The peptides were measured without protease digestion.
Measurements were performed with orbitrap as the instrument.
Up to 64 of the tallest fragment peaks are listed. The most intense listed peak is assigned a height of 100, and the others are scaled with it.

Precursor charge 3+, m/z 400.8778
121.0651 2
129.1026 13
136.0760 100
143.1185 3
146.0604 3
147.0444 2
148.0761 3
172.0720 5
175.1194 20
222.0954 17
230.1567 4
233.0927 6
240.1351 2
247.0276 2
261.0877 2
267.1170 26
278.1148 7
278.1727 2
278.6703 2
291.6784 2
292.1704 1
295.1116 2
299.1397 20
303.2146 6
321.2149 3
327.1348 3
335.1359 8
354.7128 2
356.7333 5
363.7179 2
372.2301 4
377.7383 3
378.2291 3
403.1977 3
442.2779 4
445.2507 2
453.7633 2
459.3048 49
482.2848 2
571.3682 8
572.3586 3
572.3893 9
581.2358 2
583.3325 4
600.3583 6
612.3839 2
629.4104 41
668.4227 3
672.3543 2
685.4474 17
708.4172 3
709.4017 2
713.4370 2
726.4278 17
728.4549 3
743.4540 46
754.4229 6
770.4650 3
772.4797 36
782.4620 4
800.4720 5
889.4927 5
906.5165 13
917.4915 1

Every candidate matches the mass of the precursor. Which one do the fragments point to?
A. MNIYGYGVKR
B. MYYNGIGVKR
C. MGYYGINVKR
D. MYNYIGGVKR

Option B: MYYNGIGVKR.

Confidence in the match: very high
Interpreted peaks:
136.0760  Imm-Y
172.0720  int. NG
175.1194  y1
230.1567  y4²⁺
267.1170  a2
278.1148  int. YN
295.1116  b2
299.1397  int. YY-CO
303.2146  y2
327.1348  int. YY
335.1359  int. YNG
363.7179  y7-NH3²⁺
372.2301  y7²⁺
442.2779  y4-NH3
445.2507  y8-NH3²⁺
453.7633  y8²⁺
459.3048  y4
572.3893  y5
612.3839  y6-NH3
629.4104  y6
726.4278  y7-NH3
743.4540  y7
889.4927  y8-NH3
906.5165  y8